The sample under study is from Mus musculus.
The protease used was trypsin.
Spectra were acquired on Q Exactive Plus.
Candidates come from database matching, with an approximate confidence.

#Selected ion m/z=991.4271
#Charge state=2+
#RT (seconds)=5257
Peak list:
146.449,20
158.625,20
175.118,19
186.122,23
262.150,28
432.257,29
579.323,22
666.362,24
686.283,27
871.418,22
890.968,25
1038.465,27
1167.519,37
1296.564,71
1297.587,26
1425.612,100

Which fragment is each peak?
175.118 = y1 +R, 262.150 = y2 +S, 432.257 = y4 +GL, 579.323 = y5 +F, 666.362 = y6 +S, 1038.465 = y9 +ENE, 1167.519 = y10 +E, 1296.564 = y11 +E, 1425.612 = y12 +E, 686.283 = b6, 186.122 = int GK

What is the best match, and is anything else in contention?
(pyro)-QEMGKEEEENESFGLSR (confident)

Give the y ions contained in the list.
y1, y2, y4, y5, y6, y9, y10, y11 and y12.

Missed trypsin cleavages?
1, on the C-terminal side of K5.